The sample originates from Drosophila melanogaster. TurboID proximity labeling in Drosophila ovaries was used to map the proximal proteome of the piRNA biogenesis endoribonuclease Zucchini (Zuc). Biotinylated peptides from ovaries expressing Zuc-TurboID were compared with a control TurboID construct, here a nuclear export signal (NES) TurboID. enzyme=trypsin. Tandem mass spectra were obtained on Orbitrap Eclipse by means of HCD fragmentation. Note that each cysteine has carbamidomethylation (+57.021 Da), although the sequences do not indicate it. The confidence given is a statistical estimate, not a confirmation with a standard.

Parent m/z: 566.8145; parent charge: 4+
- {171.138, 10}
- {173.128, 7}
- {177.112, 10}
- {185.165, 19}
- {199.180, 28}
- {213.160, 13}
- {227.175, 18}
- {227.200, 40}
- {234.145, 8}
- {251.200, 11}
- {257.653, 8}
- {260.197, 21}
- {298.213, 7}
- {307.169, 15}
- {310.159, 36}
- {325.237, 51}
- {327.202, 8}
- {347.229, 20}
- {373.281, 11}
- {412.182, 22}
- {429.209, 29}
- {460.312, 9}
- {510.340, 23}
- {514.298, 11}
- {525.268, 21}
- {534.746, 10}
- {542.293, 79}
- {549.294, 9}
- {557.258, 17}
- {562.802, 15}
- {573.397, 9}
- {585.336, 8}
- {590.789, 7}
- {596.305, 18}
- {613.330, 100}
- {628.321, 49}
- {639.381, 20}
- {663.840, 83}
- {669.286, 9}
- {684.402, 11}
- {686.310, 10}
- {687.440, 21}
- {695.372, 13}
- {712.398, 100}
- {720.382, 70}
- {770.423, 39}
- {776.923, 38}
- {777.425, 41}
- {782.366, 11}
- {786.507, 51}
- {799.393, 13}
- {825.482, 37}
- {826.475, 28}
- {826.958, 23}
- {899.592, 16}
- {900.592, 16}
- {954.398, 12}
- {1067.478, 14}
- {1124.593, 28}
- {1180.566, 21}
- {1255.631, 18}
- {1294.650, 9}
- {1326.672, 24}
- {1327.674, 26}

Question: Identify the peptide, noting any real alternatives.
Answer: KGENLAVLIAMK(bio)MEHILK
Confidence: highly likely

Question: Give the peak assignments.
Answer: VL-CO internal (185.165) | LI-CO internal (199.180) | VL internal (213.160) | LI internal (227.175) | y2 (260.197) | LIA internal (298.213) | b6^2 (307.169) | y3 (373.281) | b4-NH3 (412.182) | b4 (429.209) | y4 (510.340) | a5 (514.298) | b5-NH3 (525.268) | b5 (542.293) | AMK(bio) internal (557.258) | y7^2 (562.802) | a6 (585.336) | b6-NH3 (596.305) | b6 (613.330) | y8^2 (628.321) | y5 (639.381) | y9^2 (663.840) | a7 (684.402) | b7-NH3 (695.372) | b7 (712.398) | y10^2 (720.382) | y6 (770.423) | y11^2 (776.923) | y11^2+i (777.425) | b8 (825.482) | y7 (1124.593) | y8 (1255.631) | y9 (1326.672) | y9+i (1327.674)

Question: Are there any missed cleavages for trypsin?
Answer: 1, namely after K1.

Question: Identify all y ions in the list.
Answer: y2, y3, y4, y5, y6, y7, y8, y9, y10 and y11.